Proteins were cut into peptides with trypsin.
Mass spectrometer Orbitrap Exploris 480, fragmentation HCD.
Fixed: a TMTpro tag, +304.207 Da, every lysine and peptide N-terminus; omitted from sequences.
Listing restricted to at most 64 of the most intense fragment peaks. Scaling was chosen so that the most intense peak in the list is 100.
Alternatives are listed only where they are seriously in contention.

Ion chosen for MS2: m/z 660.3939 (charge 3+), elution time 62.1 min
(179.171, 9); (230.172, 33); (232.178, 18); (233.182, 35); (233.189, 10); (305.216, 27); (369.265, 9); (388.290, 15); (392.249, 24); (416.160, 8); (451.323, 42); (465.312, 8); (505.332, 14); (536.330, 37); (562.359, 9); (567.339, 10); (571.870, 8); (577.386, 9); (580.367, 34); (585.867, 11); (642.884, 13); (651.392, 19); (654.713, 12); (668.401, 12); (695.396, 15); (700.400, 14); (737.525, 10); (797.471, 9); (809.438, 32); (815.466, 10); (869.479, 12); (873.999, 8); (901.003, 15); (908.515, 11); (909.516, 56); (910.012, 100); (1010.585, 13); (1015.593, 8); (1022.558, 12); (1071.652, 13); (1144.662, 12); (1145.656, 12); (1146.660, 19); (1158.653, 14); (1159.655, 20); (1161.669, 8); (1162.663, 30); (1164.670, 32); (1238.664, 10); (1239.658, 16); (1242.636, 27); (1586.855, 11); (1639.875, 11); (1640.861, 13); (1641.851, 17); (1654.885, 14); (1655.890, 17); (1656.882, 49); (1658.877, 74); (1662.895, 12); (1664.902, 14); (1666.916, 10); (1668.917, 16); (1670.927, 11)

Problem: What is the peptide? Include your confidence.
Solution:
1. KGYNVNDEK - fairly confident

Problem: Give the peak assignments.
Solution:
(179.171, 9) [unassigned]; (230.172, 33) [unassigned]; (232.178, 18) [unassigned]; (233.182, 35) [unassigned]; (233.189, 10) [unassigned]; (305.216, 27) [intact tag]; (369.265, 9) [b1(2+)]; (388.290, 15) [unassigned]; (392.249, 24) [unassigned]; (416.160, 8) [unassigned]; (451.323, 42) [y1]; (465.312, 8) [unassigned]; (505.332, 14) [unassigned]; (536.330, 37) [b4(2+)]; (562.359, 9) [y2-18]; (567.339, 10) [unassigned]; (571.870, 8) [unassigned]; (577.386, 9) [unassigned]; (580.367, 34) [y2]; (585.867, 11) [b5(2+)]; (642.884, 13) [b6(2+)]; (651.392, 19) [unassigned]; (654.713, 12) [p-17(3+)]; (668.401, 12) [unassigned]; (695.396, 15) [y3]; (700.400, 14) [b7(2+)]; (737.525, 10) [b1]; (797.471, 9) [unassigned]; (809.438, 32) [y4]; (815.466, 10) [unassigned]; (869.479, 12) [unassigned]; (873.999, 8) [unassigned]; (901.003, 15) [unassigned]; (908.515, 11) [y5]; (909.516, 56) [unassigned]; (910.012, 100) [unassigned]; (1010.585, 13) [unassigned]; (1015.593, 8) [unassigned]; (1022.558, 12) [y6]; (1071.652, 13) [b4]; (1144.662, 12) [unassigned]; (1145.656, 12) [unassigned]; (1146.660, 19) [unassigned]; (1158.653, 14) [unassigned]; (1159.655, 20) [unassigned]; (1161.669, 8) [unassigned]; (1162.663, 30) [unassigned]; (1164.670, 32) [unassigned]; (1238.664, 10) [unassigned]; (1239.658, 16) [unassigned]; (1242.636, 27) [y8]; (1586.855, 11) [unassigned]; (1639.875, 11) [unassigned]; (1640.861, 13) [unassigned]; (1641.851, 17) [unassigned]; (1654.885, 14) [unassigned]; (1655.890, 17) [unassigned]; (1656.882, 49) [unassigned]; (1658.877, 74) [unassigned]; (1662.895, 12) [unassigned]; (1664.902, 14) [unassigned]; (1666.916, 10) [unassigned]; (1668.917, 16) [unassigned]; (1670.927, 11) [unassigned]